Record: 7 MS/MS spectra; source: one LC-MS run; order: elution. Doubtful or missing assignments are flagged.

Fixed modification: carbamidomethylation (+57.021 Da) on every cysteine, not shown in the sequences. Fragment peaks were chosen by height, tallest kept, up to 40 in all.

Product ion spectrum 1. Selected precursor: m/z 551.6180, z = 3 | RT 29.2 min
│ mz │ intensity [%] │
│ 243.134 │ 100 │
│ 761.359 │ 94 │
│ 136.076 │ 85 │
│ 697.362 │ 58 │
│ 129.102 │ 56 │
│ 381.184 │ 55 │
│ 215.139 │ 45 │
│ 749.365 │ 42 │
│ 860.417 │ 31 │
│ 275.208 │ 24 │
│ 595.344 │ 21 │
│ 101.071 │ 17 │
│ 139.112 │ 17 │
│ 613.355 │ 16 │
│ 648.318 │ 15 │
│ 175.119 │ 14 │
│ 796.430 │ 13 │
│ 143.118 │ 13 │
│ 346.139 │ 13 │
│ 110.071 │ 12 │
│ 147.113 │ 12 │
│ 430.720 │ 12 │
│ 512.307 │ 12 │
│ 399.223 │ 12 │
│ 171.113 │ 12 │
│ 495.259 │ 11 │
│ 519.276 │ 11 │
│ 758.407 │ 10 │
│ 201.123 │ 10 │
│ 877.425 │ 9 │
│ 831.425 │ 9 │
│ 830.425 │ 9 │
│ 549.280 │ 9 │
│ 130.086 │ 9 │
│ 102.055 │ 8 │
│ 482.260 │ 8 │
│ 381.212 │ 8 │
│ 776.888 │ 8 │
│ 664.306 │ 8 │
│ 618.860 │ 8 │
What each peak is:
ion	m/z
y1 +K	147.113
y2 +K	275.208
y4 +ED	519.276
y5 +E	648.318
y6 +T	749.365
y7 +Q	877.425
b3 +[Formyl]-IKE	399.223
b4 +L	512.307
b5 +T	613.355
y1-H2O	129.102
y1-NH3	130.086
b3-H2O	381.212
b5-H2O	595.344
b6-H2O	758.407
imm Q	101.071
imm E	102.055
imm Y	136.076
Top hit: [Formyl]-IKELTYQTEEDKK - high
Backbone bonds with an ion: 9 of 12
Species: Homo sapiens

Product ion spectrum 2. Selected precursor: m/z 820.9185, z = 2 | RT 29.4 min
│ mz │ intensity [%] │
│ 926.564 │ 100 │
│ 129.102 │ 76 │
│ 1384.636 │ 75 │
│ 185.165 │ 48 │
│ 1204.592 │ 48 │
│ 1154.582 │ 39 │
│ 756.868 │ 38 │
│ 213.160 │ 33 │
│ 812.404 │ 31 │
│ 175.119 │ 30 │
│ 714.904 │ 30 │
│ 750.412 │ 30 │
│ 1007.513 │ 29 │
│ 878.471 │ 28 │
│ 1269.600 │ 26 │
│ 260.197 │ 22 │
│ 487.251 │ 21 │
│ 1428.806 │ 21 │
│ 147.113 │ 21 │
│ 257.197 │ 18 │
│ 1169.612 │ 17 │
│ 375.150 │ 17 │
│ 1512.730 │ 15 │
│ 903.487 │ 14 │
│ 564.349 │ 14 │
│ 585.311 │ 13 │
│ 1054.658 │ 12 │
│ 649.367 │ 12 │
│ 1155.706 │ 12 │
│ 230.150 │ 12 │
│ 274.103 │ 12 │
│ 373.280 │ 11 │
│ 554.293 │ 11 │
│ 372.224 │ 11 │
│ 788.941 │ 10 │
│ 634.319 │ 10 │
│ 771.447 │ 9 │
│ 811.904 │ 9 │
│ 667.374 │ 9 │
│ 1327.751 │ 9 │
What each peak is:
ion	m/z
y1 +R	175.119
y4 +LYL	564.349
y6 +GE	750.412
y7 +Q	878.471
y8 +E	1007.513
y9 +F	1154.582
y10 +D	1269.600
y11 +N[Deamidated]	1384.636
y12 +K	1512.730
y12^2	756.868
b2 +KK	257.197
b3 +N[Deamidated]	372.224
b4 +D	487.251
b5 +F	634.319
parent-H2O^2	811.904
parent-NH3^2	812.404
Top hit: KKN[Deamidated]DFEQGELYLR - very high
Backbone bonds with an ion: 9 of 12
Species: Homo sapiens

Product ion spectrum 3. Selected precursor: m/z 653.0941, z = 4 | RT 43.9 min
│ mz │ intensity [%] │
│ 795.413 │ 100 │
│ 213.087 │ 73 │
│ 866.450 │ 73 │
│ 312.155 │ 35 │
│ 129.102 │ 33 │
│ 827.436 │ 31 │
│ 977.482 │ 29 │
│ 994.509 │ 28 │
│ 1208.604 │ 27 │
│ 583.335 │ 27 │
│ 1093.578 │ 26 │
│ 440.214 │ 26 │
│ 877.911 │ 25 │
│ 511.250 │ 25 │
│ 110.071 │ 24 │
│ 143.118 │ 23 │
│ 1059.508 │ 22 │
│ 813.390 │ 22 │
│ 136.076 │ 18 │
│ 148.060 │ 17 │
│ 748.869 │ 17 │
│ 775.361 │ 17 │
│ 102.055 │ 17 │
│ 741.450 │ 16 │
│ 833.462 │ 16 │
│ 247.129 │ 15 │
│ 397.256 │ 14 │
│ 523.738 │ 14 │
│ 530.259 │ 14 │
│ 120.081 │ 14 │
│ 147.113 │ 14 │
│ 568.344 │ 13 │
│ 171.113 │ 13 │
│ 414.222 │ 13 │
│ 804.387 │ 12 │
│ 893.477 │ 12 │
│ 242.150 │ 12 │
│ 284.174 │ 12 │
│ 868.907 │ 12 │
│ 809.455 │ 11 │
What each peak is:
ion	m/z
y1 +K	147.113
y2 +H	284.174
y3 +L	397.256
y13^2	748.869
y14^2 +E	813.390
y15^2 +E	877.911
b7	741.450
y1-H2O	129.102
y14-H2O^2	804.387
y15-H2O^2	868.907
imm E	102.055
imm H	110.071
Top hit: VKLTLEGLEEDDDDRVSPTVLHK selected as M+1 - high
Backbone bonds with an ion: 7 of 22
Species: Homo sapiens

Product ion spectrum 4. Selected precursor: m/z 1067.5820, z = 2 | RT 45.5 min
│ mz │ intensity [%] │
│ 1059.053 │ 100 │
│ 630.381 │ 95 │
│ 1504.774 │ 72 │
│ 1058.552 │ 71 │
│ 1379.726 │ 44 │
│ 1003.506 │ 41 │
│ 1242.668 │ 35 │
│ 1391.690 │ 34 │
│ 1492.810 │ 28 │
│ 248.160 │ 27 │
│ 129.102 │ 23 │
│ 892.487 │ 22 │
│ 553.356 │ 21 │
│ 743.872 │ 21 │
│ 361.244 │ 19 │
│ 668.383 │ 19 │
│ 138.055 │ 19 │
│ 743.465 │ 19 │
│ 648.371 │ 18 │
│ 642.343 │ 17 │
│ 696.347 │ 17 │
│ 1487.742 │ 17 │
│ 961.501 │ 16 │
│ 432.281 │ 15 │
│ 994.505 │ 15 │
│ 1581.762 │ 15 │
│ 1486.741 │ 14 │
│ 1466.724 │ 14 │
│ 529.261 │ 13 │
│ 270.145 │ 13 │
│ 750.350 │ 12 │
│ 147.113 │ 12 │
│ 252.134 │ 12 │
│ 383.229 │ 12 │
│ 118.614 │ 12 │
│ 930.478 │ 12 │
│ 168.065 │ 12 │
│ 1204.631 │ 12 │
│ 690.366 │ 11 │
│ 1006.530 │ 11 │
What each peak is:
ion	m/z
y1 +K	147.113
y2 +T	248.160
y3 +L	361.244
y4 +A	432.281
y6 +PT	630.381
y7 +L	743.465
y11	1242.668
y12 +H	1379.726
y12^2	690.366
y13 +L	1492.810
y17^2	961.501
b5	529.261
b6 +I	642.343
b8 +LH	892.487
b9 +N	1006.530
b12 +QQE	1391.690
b12^2	696.347
b13 +L	1504.774
y1-H2O	129.102
b13-NH3	1487.742
internal-PTA-H2O	252.134
internal-PTA	270.145
internal-LPTA	383.229
Top hit: LVSN[Deamidated]NILHNQQELPTALTK - low; LVSNN[Deamidated]ILHNQQELPTALTK - low
Species: Homo sapiens

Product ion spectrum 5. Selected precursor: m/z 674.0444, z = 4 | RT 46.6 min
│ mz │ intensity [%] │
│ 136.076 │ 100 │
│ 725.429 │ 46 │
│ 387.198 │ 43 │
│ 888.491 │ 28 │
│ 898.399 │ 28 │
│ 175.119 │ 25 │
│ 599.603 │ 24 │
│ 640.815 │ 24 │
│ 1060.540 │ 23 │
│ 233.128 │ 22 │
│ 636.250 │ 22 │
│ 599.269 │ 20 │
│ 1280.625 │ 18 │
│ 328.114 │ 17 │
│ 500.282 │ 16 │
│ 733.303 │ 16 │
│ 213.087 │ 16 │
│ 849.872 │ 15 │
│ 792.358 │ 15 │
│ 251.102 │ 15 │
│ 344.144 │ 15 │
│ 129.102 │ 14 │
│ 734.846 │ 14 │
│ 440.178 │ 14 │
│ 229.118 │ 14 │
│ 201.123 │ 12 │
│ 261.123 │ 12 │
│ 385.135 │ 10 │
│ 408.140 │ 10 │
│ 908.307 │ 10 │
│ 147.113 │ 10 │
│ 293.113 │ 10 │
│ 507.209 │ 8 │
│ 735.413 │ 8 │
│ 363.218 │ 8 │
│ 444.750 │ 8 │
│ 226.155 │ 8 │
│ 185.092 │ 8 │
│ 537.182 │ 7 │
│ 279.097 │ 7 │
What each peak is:
ion	m/z
y1 +R	175.119
y3 +PD	387.198
y4 +L	500.282
y6 +PK	725.429
y6^2	363.218
y7 +Y	888.491
y7^2	444.750
y9 +GD	1060.540
y11 +GY	1280.625
y11^2	640.815
y13^2 +GM	734.846
y14^2 +D	792.358
y15^2 +D	849.872
y16^2 +P	898.399
y16^3	599.269
b2 +VE	229.118
b3 +D	344.144
b4 +Y	507.209
b5 +E	636.250
b6 +P	733.303
a2	201.123
internal-PD-CO	185.092
internal-PD	213.087
internal-PK	226.155
internal-PY-CO	233.128
internal-DY-CO	251.102
internal-PY	261.123
internal-DY	279.097
internal-YE	293.113
internal-PDD	328.114
internal-PDDG	385.135
internal-EDY	408.140
internal-EDYE	537.182
imm Y	136.076
y16^3+i	599.603
Top hit: VEDYEPYPDDGMGYGDYPKLPDR selected as M+2 - very high
Backbone bonds with an ion: 16 of 22
Species: Homo sapiens

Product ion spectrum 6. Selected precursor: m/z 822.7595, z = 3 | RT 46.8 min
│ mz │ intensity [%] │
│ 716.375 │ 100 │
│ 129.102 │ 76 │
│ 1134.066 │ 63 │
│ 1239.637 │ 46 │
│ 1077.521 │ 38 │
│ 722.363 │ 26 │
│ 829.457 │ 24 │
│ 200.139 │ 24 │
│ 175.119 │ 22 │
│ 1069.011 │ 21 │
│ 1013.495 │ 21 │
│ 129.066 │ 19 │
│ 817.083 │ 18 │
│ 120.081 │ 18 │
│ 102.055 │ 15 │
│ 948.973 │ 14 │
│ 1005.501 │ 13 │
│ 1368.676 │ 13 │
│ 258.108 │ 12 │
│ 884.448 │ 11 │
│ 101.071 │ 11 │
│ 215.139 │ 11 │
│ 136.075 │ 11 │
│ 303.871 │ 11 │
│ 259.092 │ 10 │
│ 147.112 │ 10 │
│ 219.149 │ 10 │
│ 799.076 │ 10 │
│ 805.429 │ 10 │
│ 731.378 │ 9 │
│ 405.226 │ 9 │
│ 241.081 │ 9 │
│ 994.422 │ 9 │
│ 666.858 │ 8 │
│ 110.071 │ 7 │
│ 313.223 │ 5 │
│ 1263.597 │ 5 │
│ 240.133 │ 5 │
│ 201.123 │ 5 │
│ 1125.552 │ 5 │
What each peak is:
ion	m/z
y1 +R	175.119
y7	805.429
y9 +AE	1005.501
y15^2	884.448
y16^2 +E	948.973
y17^2 +E	1013.495
y18^2 +Q	1077.521
y19^2 +L	1134.066
y20^3 +K	799.076
b2 +AK	200.139
b3 +L	313.223
b11^2	666.858
b12^2 +E	731.378
y18-NH3^2	1069.011
y19-NH3^2	1125.552
parent-NH3^3	817.083
internal-EE-H2O	241.081
internal-QE	258.108
internal-EE	259.092
imm Q	101.071
imm E	102.055
imm F	120.081
Top hit: AKLQEEIQLKEEAENNLAAFR plus a sodium ion in place of a proton (+21.982 Da), site not determined - low

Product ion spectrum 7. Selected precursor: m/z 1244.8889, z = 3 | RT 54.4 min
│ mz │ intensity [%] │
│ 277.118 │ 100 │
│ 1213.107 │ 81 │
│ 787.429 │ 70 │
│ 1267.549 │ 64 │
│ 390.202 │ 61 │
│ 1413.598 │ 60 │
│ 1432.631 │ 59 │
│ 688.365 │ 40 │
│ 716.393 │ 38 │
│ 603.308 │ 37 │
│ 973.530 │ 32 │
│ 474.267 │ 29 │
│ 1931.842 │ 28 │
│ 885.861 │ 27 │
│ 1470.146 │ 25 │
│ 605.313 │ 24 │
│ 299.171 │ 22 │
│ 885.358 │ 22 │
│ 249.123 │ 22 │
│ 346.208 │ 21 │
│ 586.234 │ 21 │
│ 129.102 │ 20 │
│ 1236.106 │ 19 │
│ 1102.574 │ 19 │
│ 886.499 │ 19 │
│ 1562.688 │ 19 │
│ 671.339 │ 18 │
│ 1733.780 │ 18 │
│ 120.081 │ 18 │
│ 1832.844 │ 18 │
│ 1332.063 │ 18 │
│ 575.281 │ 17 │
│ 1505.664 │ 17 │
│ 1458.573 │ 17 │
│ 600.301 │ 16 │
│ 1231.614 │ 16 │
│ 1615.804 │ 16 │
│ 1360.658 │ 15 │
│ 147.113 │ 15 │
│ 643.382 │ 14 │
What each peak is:
ion	m/z
y1 +K	147.113
y3 +AQ	346.208
y4 +Q	474.267
y5 +E	603.308
y6 +L	716.393
y7 +A	787.429
y8 +V	886.499
y9 +S	973.530
y10 +E	1102.574
y11 +E	1231.614
y12 +E	1360.658
y15 +EDE	1733.780
y16 +V	1832.844
b14	1458.573
y1-H2O	129.102
b17-H2O^2	885.358
b17-NH3^2	885.861
Top hit: ATSRGSNSGMDS[Phospho]NIDLTIVEDEEEESVALEQAQK - very low; ATSRGSNS[Phospho]GMDSNIDLTIVEDEEEESVALEQAQK - very low; ATSRGS[Phospho]NSGMDSNIDLTIVEDEEEESVALEQAQK - very low; ATS[Phospho]RGSNSGMDSNIDLTIVEDEEEESVALEQAQK - very low
Species: Homo sapiens

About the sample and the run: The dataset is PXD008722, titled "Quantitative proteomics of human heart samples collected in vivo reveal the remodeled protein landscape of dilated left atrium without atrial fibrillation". Sample organism: Homo sapiens. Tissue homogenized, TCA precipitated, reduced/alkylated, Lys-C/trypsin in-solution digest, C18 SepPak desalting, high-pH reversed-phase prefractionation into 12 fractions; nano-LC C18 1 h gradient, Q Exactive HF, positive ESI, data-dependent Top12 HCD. Experimental condition: material: right atrium biopsy; clinical group: mitral valve regurgitation; fraction: 10. The proteins underwent trypsin digestion. Fragmentation used: HCD.